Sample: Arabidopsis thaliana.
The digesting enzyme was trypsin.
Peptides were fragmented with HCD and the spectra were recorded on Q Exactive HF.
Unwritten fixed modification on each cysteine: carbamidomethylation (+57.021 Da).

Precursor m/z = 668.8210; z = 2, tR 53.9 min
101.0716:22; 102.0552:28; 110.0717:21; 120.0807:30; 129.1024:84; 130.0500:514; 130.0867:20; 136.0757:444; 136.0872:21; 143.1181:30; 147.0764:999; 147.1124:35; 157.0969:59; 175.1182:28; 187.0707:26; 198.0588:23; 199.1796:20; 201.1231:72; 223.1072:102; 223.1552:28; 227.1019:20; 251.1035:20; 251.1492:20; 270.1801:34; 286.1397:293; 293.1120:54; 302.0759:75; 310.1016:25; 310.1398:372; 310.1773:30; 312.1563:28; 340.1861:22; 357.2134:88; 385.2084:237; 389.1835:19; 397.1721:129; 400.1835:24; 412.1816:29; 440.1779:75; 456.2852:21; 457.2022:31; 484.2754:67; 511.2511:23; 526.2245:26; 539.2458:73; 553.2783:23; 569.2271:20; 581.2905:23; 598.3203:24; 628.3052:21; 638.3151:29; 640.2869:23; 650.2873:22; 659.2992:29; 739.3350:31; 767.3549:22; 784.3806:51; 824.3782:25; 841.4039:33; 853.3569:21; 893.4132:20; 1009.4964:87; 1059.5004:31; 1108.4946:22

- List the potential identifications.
  VGEVVNGEGVSYQ (99%)

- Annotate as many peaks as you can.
  147.0764 y1 | 310.1398 y2 | 397.1721 y3 | 157.0969 b2 | 286.1397 b3 | 385.2084 b4 | 484.2754 b5 | 598.3203 b6 | 784.3806 b8 | 841.4039 b9 | 130.0500 y1-NH3 | 293.1120 y2-NH3 | 581.2905 b6-NH3 | 638.3151 b7-NH3 | 767.3549 b8-NH3 | 824.3782 b9-NH3 | 1009.4964 b11-H2O | 129.1024 a2 | 357.2134 a4 | 456.2852 a5 | 187.0707 internal-GE | 223.1072 internal-SY-CO | 251.1035 internal-SY | 400.1835 internal-VNGE | 101.0716 immonium Q | 102.0552 immonium E | 136.0757 immonium Y

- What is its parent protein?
  Phosphoribosylformylglycinamidine cyclo-ligase, chloroplastic (PUR5, Q05728), residues 377 to 389 (not unique: other genes encoding it, 4).

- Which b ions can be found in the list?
  b2, b3, b4, b5, b6, b8 and b9.

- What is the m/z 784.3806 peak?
  It is b8 at m/z 784.3806: the first 8 residues (VGEVVNGE), charge 1+.

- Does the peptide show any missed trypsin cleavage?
  No missed cleavages.